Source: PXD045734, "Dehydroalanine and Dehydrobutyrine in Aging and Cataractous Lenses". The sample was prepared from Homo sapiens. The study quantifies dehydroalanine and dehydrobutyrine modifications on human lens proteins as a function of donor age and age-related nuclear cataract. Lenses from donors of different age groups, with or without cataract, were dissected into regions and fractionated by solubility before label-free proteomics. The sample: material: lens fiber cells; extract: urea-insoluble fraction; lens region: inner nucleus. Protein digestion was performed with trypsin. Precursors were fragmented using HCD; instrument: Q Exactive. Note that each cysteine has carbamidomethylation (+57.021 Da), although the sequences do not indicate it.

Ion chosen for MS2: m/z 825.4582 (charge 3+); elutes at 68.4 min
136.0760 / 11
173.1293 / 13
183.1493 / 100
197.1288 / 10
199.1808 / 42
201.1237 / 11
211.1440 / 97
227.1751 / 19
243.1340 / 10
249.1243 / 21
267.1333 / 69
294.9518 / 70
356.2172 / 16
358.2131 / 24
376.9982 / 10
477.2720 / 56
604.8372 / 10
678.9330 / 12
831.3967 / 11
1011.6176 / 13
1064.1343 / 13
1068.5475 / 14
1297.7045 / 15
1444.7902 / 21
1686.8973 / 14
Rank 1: IIEIEGNRLTSAFIETPIPLFT
ID confidence: high
Modified residues: none | Calculated mass: 2473.3468 Da | Explained intensity: 73% | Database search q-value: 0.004 | Protein match: Filensin (BFSP1, Q12934) | Protein's organism: Homo sapiens | Observed mass: 2473.353 Da
Fragment matches:
int(PI-CO)	183.1493
a2	199.1808
int(PI)	211.1440
b2	227.1751
int(IE)	243.1340
y2-H2O	249.1243
y2	267.1333
b3	356.2172
int(PLF)	358.2131
y4	477.2720
b11-H2O++	604.8372
b12	1297.7045
b13	1444.7902
b15	1686.8973